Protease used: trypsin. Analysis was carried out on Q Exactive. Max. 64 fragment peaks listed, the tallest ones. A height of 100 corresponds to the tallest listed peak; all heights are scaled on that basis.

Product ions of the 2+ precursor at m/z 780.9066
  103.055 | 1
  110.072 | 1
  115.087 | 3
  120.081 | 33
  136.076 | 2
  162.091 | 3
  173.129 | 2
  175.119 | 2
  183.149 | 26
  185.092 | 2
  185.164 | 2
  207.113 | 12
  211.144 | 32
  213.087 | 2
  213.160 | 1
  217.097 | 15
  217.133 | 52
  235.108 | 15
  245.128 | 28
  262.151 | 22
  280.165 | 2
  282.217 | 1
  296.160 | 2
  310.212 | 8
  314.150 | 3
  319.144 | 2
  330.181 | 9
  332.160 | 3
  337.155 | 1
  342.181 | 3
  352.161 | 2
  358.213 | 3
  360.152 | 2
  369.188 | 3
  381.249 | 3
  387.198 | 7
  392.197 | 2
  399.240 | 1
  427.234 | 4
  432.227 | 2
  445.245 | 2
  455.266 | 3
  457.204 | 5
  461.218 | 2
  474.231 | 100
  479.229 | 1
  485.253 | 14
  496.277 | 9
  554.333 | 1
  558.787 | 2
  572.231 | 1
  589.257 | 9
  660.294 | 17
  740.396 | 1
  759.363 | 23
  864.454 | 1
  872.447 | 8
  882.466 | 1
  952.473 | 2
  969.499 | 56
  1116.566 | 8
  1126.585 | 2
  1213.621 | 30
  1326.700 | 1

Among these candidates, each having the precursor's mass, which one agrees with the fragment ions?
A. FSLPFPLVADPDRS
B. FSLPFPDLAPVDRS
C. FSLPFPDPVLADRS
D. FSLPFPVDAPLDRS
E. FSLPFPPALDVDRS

It is A, FSLPFPLVADPDRS. Matched b and y ions per candidate: 14 for A, 10 for B, 10 for C, 11 for D and 10 for E.

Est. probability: 99%
Peak assignments: imm. F = 120.081, int LP-CO = 183.149, int DP-CO = 185.092, int LV-CO = 185.164, a2 = 207.113, int LP = 211.144, int DP = 213.087, int LV = 213.160, b2-H2O = 217.097, int PF-CO = 217.133, b2 = 235.108, int PF = 245.128, y2 = 262.151, int PLV = 310.212, b3-H2O = 330.181, int PFP = 342.181, int LPF = 358.213, y3-NH3 = 360.152, int PDR = 369.188, int PLVA = 381.249, b4-H2O = 427.234, b4 = 445.245, int LPFP = 455.266, y4-NH3 = 457.204, y4 = 474.231, y9^2+ = 485.253, int PLVAD = 496.277, int PFPLV = 554.333, y10^2+ = 558.787, y5-NH3 = 572.231, y5 = 589.257, y6 = 660.294, y7 = 759.363, y8 = 872.447, y9-NH3 = 952.473, y9 = 969.499, y10 = 1116.566, y11 = 1213.621, y12 = 1326.700